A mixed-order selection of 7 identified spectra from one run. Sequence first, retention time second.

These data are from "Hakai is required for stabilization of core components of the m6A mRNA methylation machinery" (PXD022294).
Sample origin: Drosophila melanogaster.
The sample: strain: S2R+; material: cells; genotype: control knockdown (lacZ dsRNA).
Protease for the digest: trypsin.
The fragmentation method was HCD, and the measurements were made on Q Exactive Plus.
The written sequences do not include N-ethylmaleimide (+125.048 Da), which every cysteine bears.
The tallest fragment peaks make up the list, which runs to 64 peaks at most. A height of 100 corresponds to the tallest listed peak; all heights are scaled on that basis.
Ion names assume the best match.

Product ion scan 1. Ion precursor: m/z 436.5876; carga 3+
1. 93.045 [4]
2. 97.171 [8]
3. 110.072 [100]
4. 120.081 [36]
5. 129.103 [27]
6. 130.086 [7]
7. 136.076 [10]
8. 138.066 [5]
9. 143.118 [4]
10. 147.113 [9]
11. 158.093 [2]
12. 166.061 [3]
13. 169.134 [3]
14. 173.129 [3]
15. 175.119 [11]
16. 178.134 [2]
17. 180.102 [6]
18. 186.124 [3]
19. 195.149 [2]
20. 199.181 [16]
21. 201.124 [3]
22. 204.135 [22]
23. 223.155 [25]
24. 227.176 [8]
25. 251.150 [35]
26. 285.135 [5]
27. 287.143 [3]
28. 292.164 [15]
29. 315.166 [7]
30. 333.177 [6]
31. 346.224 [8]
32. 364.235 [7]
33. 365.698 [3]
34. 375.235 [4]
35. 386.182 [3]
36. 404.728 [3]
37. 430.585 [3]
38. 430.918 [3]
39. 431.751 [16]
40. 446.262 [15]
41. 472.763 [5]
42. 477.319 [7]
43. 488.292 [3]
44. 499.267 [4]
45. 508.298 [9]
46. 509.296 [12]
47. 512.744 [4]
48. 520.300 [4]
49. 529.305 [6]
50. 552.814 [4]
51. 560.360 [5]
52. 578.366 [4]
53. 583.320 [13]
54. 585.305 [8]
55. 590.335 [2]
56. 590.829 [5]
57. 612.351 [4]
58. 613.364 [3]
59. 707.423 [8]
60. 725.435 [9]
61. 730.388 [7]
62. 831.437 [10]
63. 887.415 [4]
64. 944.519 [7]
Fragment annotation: 147.113 (y1) | 204.135 (y2) | 333.177 (y3) | 446.262 (y4) | 583.320 (y5) | 292.164 (y5++) | 730.388 (y6) | 365.698 (y6++) | 831.437 (y7) | 944.519 (y8) | 472.763 (y8++) | 529.305 (y9++) | 251.150 (b2) | 364.235 (b3) | 477.319 (b4) | 578.366 (b5) | 725.435 (b6) | 431.751 (b7++) | 488.292 (b8++) | 552.814 (b9++) | 129.103 (y1-H2O) | 130.086 (y1-NH3) | 186.124 (y2-H2O) | 315.166 (y3-H2O) | 520.300 (y9-H2O++) | 346.224 (b3-H2O) | 560.360 (b5-H2O) | 707.423 (b6-H2O) | 223.155 (a2) | 430.585 (precursor-H2O+++) | 199.181 (internal LL-CO) | 227.176 (internal LL) | 285.135 (internal FH) | 386.182 (internal TFH) | 499.267 (internal LTFH) | 110.072 (Imm-H) | 120.081 (Imm-F) | 430.918 (precursor-H2O+++ 13C)
Putative peptide: HLLLTFHIEGK
Est. probability: 0.99
Eluted at 124.7 min

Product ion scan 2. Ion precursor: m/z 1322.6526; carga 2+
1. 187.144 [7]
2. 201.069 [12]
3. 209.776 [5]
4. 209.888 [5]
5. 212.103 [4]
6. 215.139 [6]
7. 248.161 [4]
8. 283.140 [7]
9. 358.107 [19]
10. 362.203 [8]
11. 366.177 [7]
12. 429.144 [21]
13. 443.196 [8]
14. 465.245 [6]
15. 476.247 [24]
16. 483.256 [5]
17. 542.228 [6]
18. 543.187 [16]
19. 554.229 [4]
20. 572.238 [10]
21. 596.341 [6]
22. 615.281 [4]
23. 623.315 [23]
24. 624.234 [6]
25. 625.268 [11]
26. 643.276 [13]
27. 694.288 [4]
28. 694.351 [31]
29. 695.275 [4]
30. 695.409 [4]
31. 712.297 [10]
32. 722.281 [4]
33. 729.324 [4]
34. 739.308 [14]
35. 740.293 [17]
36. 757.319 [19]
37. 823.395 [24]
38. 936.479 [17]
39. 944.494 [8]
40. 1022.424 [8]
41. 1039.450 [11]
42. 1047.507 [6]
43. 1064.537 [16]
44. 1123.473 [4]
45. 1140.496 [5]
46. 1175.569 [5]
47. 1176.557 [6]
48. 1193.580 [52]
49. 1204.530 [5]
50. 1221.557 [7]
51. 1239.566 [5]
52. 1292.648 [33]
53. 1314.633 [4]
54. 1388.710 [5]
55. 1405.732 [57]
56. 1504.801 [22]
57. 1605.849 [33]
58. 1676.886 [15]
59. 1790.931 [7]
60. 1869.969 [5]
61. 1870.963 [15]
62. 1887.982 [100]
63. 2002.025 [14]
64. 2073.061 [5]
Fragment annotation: 248.161 (y2) | 362.203 (y3) | 476.247 (y4) | 623.315 (y5) | 694.351 (y6) | 823.395 (y7) | 936.479 (y8) | 1064.537 (y9) | 1193.580 (y10) | 1292.648 (y11) | 1405.732 (y12) | 1504.801 (y13) | 1605.849 (y14) | 1676.886 (y15) | 1790.931 (y16) | 1887.982 (y17) | 944.494 (y17++) | 2002.025 (y18) | 2073.061 (y19) | 215.139 (b2) | 443.196 (b3) | 572.238 (b4) | 643.276 (b5) | 757.319 (b6) | 1039.450 (b9) | 1140.496 (b10) | 1239.566 (b11) | 1047.507 (y9-NH3) | 1175.569 (y10-H2O) | 1176.557 (y10-NH3) | 1388.710 (y12-NH3) | 1869.969 (y17-H2O) | 1870.963 (y17-NH3) | 554.229 (b4-H2O) | 625.268 (b5-H2O) | 739.308 (b6-H2O) | 740.293 (b6-NH3) | 1022.424 (b9-NH3) | 1123.473 (b10-NH3) | 1221.557 (b11-H2O) | 187.144 (a2) | 615.281 (a5) | 729.324 (a6) | 212.103 (internal NP) | 283.140 (internal ANP) | 358.107 (internal CE) | 429.144 (internal CEA) | 483.256 (internal PNATV) | 542.228 (internal LCEA) | 543.187 (internal CEAN) | 596.341 (internal PNATVL)
Putative peptide: TLCEANPNATVLVEQLEAFNNTK
Est. probability: 0.99
Eluted at 212.9 min

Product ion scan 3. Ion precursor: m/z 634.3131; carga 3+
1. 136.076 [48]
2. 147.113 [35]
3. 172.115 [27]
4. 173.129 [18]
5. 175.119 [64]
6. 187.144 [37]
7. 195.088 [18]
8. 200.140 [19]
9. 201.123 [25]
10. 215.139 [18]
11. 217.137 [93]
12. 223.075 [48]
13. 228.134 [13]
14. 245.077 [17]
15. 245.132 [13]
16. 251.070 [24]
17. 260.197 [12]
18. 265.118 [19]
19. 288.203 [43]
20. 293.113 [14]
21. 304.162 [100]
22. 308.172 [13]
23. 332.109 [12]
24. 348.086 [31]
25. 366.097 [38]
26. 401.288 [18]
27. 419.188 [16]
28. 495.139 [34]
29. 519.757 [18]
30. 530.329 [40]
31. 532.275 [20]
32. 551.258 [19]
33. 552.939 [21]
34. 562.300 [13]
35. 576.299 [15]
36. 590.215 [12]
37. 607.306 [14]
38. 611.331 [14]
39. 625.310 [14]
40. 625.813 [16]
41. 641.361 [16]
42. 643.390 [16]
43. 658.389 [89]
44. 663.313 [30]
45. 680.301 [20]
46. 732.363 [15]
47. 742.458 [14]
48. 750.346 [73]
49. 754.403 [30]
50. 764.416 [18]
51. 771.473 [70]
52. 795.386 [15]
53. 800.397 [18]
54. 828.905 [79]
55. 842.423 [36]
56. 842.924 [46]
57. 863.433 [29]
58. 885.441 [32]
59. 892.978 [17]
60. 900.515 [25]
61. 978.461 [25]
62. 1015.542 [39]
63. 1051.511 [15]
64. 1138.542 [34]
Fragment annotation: 175.119 (y1) | 304.162 (y2) | 419.188 (y3) | 532.275 (y4) | 663.313 (y5) | 750.346 (y6) | 863.433 (y7) | 978.461 (y8) | 800.397 (y13++) | 828.905 (y14++) | 552.939 (y14+++) | 885.441 (y15++) | 245.132 (b2) | 795.386 (b7) | 519.757 (b9++) | 576.299 (b10++) | 217.137 (a2) | 308.172 (internal IGH)
Putative peptide: MIGHLNEKDLSMLDER
Est. probability: 0.99
Eluted at 126.2 min

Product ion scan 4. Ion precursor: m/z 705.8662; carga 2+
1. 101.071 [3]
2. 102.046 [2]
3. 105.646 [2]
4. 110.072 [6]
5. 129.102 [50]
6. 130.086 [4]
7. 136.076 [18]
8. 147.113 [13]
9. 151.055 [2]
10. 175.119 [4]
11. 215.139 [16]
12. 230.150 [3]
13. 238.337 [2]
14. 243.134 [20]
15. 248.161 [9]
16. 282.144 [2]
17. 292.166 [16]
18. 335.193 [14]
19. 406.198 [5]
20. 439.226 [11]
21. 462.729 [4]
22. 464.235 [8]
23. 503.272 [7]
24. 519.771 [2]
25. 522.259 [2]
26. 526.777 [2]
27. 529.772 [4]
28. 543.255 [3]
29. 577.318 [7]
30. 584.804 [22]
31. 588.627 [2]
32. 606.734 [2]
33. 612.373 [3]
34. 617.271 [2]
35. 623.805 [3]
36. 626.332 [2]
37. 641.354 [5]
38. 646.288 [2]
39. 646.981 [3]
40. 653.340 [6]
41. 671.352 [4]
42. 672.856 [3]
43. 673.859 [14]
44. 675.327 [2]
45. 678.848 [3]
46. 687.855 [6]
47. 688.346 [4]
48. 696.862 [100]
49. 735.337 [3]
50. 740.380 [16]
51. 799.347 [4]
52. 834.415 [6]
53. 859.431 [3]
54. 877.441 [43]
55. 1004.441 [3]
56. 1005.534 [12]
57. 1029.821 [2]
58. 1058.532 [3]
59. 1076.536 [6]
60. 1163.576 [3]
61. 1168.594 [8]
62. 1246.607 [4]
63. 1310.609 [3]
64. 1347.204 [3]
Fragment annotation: 147.113 (y1) | 248.161 (y2) | 335.193 (y3) | 464.235 (y4) | 577.318 (y5) | 740.380 (y6) | 877.441 (y7) | 439.226 (y7++) | 1005.534 (y8) | 503.272 (y8++) | 1168.594 (y9) | 584.804 (y9++) | 243.134 (b2) | 406.198 (b3) | 671.352 (b5) | 834.415 (b6) | 1076.536 (b8) | 1163.576 (b9) | 129.102 (y1-H2O) | 130.086 (y1-NH3) | 230.150 (y2-H2O) | 859.431 (y7-H2O) | 653.340 (b5-H2O) | 1058.532 (b8-H2O) | 529.772 (b8-H2O++) | 1246.607 (b10-H2O) | 623.805 (b10-H2O++) | 215.139 (a2) | 696.862 (precursor-H2O++) | 292.166 (internal YK) | 543.255 (internal HYIE) | 110.072 (Imm-H) | 136.076 (Imm-Y)
Putative peptide: ELYKHYIESTK
Est. probability: 0.99
Eluted at 62.2 min

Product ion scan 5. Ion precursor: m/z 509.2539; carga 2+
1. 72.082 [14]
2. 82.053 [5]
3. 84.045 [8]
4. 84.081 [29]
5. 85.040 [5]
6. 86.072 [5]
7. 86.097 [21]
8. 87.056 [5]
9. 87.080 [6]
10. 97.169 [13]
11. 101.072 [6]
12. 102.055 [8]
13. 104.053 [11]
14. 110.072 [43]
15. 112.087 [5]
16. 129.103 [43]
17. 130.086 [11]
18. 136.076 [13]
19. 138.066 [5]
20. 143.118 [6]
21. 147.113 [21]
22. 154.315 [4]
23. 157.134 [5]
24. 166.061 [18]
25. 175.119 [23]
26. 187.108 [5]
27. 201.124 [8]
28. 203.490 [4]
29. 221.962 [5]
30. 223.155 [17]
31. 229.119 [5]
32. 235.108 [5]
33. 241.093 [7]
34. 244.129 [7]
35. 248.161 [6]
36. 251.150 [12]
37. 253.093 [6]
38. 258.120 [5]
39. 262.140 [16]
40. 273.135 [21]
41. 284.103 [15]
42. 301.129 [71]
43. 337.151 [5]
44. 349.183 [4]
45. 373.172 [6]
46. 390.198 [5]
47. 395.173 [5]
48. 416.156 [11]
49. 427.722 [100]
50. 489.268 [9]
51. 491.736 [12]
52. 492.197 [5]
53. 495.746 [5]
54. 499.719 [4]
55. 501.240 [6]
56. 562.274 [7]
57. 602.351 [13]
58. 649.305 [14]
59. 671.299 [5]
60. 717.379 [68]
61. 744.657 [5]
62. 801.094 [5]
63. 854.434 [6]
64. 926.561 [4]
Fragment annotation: 147.113 (y1) | 262.140 (y2) | 390.198 (y3) | 489.268 (y4) | 602.351 (y5) | 717.379 (y6) | 854.434 (y7) | 427.722 (y7++) | 301.129 (b2) | 416.156 (b3) | 129.103 (y1-H2O) | 130.086 (y1-NH3) | 244.129 (y2-H2O) | 373.172 (y3-NH3) | 273.135 (a2) | 201.124 (internal DI-CO) | 229.119 (internal DI) | 253.093 (internal HD) | 72.082 (Imm-V) | 84.045 (Imm-Q-NH3) | 84.081 (Imm-K-NH3) | 86.097 (Imm-L/I) | 101.072 (Imm-Q) | 110.072 (Imm-H) | 136.076 (Imm-Y)
Putative peptide: YHDIVQDK
Est. probability: 0.99
Eluted at 35.2 min

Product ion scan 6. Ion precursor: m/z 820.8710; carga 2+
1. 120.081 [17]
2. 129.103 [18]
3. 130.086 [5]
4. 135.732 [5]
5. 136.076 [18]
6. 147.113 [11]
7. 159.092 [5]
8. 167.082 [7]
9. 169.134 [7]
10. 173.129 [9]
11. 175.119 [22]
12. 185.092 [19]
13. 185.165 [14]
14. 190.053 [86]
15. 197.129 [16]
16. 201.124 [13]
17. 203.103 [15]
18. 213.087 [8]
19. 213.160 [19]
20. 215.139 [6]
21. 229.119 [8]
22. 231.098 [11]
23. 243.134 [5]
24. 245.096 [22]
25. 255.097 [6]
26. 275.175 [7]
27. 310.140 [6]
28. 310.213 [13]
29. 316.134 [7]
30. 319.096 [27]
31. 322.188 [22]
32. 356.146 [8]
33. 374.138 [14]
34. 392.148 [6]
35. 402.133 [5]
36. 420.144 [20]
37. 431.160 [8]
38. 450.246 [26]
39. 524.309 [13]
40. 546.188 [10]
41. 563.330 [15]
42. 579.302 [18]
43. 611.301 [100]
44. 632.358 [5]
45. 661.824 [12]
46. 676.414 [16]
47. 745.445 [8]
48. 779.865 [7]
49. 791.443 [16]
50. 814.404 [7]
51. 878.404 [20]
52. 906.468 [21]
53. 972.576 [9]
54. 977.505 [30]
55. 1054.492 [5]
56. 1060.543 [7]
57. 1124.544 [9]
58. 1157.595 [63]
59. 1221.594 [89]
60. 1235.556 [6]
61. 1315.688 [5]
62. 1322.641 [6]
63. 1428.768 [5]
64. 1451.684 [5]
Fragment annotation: 175.119 (y1) | 322.188 (y2) | 450.246 (y3) | 563.330 (y4) | 676.414 (y5) | 791.443 (y6) | 906.468 (y7) | 977.505 (y8) | 1124.544 (y9) | 1221.594 (y10) | 611.301 (y10++) | 1322.641 (y11) | 661.824 (y11++) | 1451.684 (y12) | 190.053 (b1) | 319.096 (b2) | 420.144 (b3) | 1060.543 (y9-CH4SO) | 1157.595 (y10-CH4SO) | 579.302 (y10-CH4SO++) | 255.097 (b2-CH4SO) | 356.146 (b3-CH4SO) | 402.133 (b3-H2O) | 392.148 (a3) | 201.124 (internal DL-CO) | 203.103 (internal ET-CO) | 213.087 (internal ET-H2O) | 229.119 (internal DL) | 231.098 (internal ET) | 245.096 (internal PM[Oxidation]) | 316.134 (internal PM[Oxidation]A) | 431.160 (internal PM[Oxidation]AD) | 546.188 (internal PM[Oxidation]ADD) | 120.081 (Imm-F)
Putative peptide: [Acetyl]-M[Oxidation]ETPM[Oxidation]ADDLLQFR
Est. probability: 0.99
Eluted at 178.1 min

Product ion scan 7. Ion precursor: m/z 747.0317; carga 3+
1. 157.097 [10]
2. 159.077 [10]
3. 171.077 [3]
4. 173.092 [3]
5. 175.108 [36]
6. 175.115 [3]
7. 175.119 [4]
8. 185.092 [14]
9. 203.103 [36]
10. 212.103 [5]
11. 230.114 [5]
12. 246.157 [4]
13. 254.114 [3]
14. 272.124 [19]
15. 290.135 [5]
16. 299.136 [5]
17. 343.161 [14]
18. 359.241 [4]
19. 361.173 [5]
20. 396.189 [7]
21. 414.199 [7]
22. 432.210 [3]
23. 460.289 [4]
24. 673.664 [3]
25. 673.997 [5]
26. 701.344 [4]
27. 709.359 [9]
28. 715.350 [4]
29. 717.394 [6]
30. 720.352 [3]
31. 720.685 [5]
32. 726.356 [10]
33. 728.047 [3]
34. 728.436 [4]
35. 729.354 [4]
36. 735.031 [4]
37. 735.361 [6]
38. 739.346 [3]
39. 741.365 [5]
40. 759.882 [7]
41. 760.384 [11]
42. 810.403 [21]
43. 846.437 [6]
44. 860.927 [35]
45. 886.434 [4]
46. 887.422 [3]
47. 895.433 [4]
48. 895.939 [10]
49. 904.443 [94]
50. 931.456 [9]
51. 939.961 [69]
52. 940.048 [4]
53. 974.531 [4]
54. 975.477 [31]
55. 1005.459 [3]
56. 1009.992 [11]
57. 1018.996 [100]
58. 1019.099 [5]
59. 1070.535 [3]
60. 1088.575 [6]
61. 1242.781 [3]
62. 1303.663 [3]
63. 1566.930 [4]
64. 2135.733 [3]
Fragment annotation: 175.119 (y1) | 246.157 (y2) | 359.241 (y3) | 460.289 (y4) | 717.394 (y6) | 846.437 (y7) | 974.531 (y8) | 1088.575 (y9) | 1303.663 (y11) | 709.359 (y12++) | 759.882 (y13++) | 810.403 (y14++) | 860.927 (y15++) | 904.443 (y16++) | 939.961 (y17++) | 975.477 (y18++) | 1018.996 (y19++) | 203.103 (b2) | 290.135 (b3) | 361.173 (b4) | 432.210 (b5) | 895.433 (y16-H2O++) | 895.939 (y16-NH3++) | 931.456 (y17-NH3++) | 1009.992 (y19-H2O++) | 185.092 (b2-H2O) | 272.124 (b3-H2O) | 343.161 (b4-H2O) | 414.199 (b5-H2O) | 1005.459 (b11-H2O) | 175.108 (a2) | 741.365 (precursor-NH3+++) | 159.077 (internal SA) | 212.103 (internal QT-H2O) | 230.114 (internal QT) | 760.384 (y13++ 13C)
Putative peptide: TTSAASTTTNSQNKEEQTIAR
Est. probability: 0.99
Eluted at 44.5 min